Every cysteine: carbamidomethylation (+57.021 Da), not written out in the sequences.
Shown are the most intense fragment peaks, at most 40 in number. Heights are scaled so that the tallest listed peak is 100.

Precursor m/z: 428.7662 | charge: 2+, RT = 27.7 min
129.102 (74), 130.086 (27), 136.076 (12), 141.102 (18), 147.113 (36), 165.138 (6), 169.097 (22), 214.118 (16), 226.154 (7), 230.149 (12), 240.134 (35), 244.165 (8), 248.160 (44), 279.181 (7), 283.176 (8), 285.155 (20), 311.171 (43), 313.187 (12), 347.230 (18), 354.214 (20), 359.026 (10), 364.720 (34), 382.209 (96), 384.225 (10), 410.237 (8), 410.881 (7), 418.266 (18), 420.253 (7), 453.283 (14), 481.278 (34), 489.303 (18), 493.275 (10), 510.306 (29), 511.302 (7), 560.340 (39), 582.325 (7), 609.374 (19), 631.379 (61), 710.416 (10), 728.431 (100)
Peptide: KKLENPK
Reliability: 0.45
Close rivals: PAAKQLTK - 0.15
The evidence is split between these peptides.
Precursor neutral mass: 855.518 Da
Fragment matches (first sequence):
129.102 74 y1-H2O
130.086 27 y1-NH3
136.076 12 none
141.102 18 none
147.113 36 y1
165.138 6 none
169.097 22 none
214.118 16 none
226.154 7 y2-H2O
230.149 12 none
240.134 35 none
244.165 8 y2
248.160 44 none
279.181 7 none
283.176 8 none
285.155 20 none
311.171 43 none
313.187 12 none
347.230 18 none
354.214 20 none
359.026 10 none
364.720 34 y6 2+
382.209 96 none
384.225 10 none
410.237 8 none
410.881 7 none
418.266 18 none
420.253 7 precursor-NH3 2+
453.283 14 none
481.278 34 none
489.303 18 none
493.275 10 none
510.306 29 none
511.302 7 none
560.340 39 none
582.325 7 y5-H2O
609.374 19 none
631.379 61 none
710.416 10 b6
728.431 100 y6

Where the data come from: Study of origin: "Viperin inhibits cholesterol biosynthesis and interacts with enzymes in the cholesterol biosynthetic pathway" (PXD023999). The specimen is from Homo sapiens. Experimental condition: strain: HEK293T; material: cells; genotype: 3x-FLAG-viperin overexpression; treatment: anti-FLAG pull-down; extract: anti-FLAG immunoprecipitation. The protease used was trypsin. MS/MS on Orbitrap Fusion, fragmentation by HCD.